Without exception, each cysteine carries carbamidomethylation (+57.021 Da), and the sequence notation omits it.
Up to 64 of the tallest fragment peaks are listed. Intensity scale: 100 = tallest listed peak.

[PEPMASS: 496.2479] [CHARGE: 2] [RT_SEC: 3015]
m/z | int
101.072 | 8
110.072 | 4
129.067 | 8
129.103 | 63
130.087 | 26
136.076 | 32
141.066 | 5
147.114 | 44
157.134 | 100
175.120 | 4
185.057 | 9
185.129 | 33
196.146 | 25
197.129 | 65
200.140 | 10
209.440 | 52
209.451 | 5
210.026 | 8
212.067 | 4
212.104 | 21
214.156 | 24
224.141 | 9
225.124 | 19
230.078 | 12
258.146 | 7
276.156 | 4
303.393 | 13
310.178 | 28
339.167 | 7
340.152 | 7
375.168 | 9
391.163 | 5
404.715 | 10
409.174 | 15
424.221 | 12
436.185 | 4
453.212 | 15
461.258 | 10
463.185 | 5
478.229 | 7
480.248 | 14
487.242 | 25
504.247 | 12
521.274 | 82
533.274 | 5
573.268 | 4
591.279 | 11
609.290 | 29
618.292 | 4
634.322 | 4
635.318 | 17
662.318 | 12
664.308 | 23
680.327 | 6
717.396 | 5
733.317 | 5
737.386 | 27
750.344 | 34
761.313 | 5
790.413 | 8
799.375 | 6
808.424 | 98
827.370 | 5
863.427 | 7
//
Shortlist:
1. QLDNPNYK, probability 99%
Mods: none; Monoisotopic mass: 990.4771 Da; Mass error: +4.2 ppm; Intensity explained: 43%; Cleavages seen: 7 of 7; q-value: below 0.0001
Fragment matches: a1 = 101.072 | y1-H2O = 129.103 | y1-NH3 = 130.087 | imm Y = 136.076 | y1 = 147.114 | a2 = 214.156 | b2-H2O = 224.141 | b2-NH3 = 225.124 | y2 = 310.178 | b3-H2O = 339.167 | b3-NH3 = 340.152 | internal PNY = 375.168 | y3 = 424.221 | b4-H2O = 453.212 | p-H2O++ = 487.242 | y4-NH3 = 504.247 | y4 = 521.274 | y5-NH3 = 618.292 | y5 = 635.318 | b6-H2O = 664.308 | y6-NH3 = 733.317 | y6 = 750.344 | b7-H2O = 827.370 | y7 = 863.427
Looks chimeric with: AIAKEGFEK, 2+, precursor 496.78. Ions: b2 = 185.129 | y2 = 276.156 | y4 = 480.248 | y5 = 609.290 | b7 = 717.396 | y6 = 737.386 | y7 = 808.424

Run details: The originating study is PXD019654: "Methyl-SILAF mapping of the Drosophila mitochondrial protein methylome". The sample under study is from Drosophila melanogaster. Enzyme used for proteolysis: trypsin. Fragmentation type: HCD.